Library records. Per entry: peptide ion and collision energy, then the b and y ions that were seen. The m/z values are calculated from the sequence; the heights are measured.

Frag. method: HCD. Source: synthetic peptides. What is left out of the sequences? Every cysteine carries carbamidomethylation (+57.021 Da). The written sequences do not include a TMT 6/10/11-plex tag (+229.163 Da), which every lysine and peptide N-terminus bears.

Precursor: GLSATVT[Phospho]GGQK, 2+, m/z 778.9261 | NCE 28
287.19  8 <b1>
376.28  36 <y1>
400.28  27 <b2>
487.31  16 <b3>
504.33  7 <y2>
558.34  19 <b4>
561.36  9 <y3>
618.38  100 <y4>
659.39  23 <b5>
758.46  24 <b6>
999.51  7 <y7>
1181.58  5 <b10>

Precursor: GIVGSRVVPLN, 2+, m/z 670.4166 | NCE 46
133.06  14 <y1>
246.14  21 <y2>
287.19  71 <b1>
343.20  26 <y3>
400.28  100 <b2>
442.27  4 <y4>
449.79  11 <b7 2+>
499.34  81 <b3>
547.85  4 <b9 2+>
556.37  59 <b4>
604.39  3 <b10 2+>
643.40  46 <b5>
697.44  10 <y6>
784.47  11 <y7>
799.50  9 <b6>
841.49  7 <y8>
898.57  3 <b7>
940.56  6 <y9>
997.64  4 <b8>
1053.64  4 <y10>
1094.69  16 <b9>

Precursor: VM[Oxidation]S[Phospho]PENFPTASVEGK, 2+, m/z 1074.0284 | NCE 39
329.24  85 <b1>
376.28  61 <y1>
433.30  100 <y2>
476.27  14 <b2>
562.34  55 <y3>
661.41  22 <y4>
740.33  3 <b4>
748.44  38 <y5>
819.48  23 <y6>
920.53  9 <y7>
1017.58  76 <y8>
1164.65  14 <y9>
1278.69  8 <y10>
1504.78  14 <y12>

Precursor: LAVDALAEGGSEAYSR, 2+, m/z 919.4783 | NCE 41
175.12  47 <y1>
262.15  12 <y2>
343.25  93 <b1>
414.29  85 <b2>
425.21  8 <y3>
496.25  43 <y4>
513.36  24 <b3>
625.29  6 <y5>
628.39  100 <b4>
699.42  60 <b5>
712.33  4 <y6>
769.35  5 <y7>
812.51  31 <b6>
826.37  37 <y8>
883.55  16 <b7>
955.41  7 <y9>
1012.59  7 <b8>
1026.45  13 <y10>
1069.61  3 <b9>
1126.63  2 <b10>
1139.53  7 <y11>
1210.57  42 <y12>
1213.66  2 <b11>
1325.60  9 <y13>
1342.71  1 <b12>
1424.67  5 <y14>
1495.70  8 <y15>
1663.84  2 <b15>

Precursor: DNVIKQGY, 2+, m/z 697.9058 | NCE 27
345.20  53 <b1>
459.24  22 <b2>
514.83  85 <b5 2+>
558.31  55 <b3>
578.86  100 <b6 2+>
607.37  72 <b7 2+>
671.39  49 <b4>
724.42  65 <y4>
837.50  45 <y5>
936.57  18 <y6>
1028.65  9 <b5>
1050.61  66 <y7>

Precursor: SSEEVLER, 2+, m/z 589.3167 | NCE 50
175.12  96 <y1>
304.16  10 <y2>
317.20  18 <b1>
404.23  17 <b2>
417.25  7 <y3>
516.31  13 <y4>
533.28  59 <b3>
645.36  8 <y5>
662.32  100 <b4>
761.39  16 <b5>
774.40  2 <y6>
861.43  3 <y7>

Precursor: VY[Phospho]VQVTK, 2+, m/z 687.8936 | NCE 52
329.24  100 <b1>
376.28  36 <y1>
477.32  25 <y2>
572.27  65 <b2>
576.39  11 <y3>
671.34  17 <b3>
704.45  6 <y4>
799.40  12 <b4>